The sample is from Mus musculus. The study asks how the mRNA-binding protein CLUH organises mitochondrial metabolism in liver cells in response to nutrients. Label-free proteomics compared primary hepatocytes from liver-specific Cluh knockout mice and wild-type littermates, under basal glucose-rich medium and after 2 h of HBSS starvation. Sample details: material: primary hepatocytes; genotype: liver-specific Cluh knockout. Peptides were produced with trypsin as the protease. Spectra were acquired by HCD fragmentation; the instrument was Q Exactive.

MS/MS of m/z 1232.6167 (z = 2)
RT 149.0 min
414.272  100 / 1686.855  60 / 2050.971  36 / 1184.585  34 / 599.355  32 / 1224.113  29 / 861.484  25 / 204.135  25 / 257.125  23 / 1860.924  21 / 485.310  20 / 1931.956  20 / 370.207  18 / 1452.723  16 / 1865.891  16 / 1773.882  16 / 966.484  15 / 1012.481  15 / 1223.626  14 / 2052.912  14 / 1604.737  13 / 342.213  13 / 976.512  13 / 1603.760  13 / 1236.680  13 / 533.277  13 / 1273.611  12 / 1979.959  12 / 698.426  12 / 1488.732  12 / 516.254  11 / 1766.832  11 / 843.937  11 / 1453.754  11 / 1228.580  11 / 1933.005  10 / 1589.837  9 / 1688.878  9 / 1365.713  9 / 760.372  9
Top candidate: AANLYASSPHSEFLDYVNAPIGK
Assignment confidence: high, 99%
PTMs: none
Elemental formula: C112H166N28O35
Calculated mass: 2463.2070 Da
Precursor error: +4.8 ppm
Explained intensity: 87%
Bond coverage: 17 of 22
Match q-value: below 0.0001
Protein match: Hydroxyacid-oxoacid transhydrogenase, mitochondrial (Adhfe1, Q8R0N6)
Organism: Mus musculus
Order not shown by the fragments: A1-N3, F13-L14, P20-I21, G22-K23
Peak labels: 204.135: y2 | 414.272: y4 | 485.310: y5 | 599.355: y6 | 698.426: y7 | 861.484: y8 | 976.512: y9 | 1236.680: y11 | 1365.713: y12 | 1452.723: y13 | 1589.837: y14 | 1686.855: y15 | 843.937: y15²⁺ | 1773.882: y16 | 1860.924: y17 | 1931.956: y18 | 966.484: y18²⁺ | 257.125: b3 | 370.207: b4 | 533.277: b5 | 1012.481: b10 | 1228.580: b12 | 1488.732: b14 | 1603.760: b15 | 1766.832: b16 | 1865.891: b17 | 1979.959: b18 | 2050.971: b19 | 516.254: b5-NH3 | 760.372: b8-H2O | 342.213: a4 | 1223.626: p-H2O²⁺ | 1224.113: p-NH3²⁺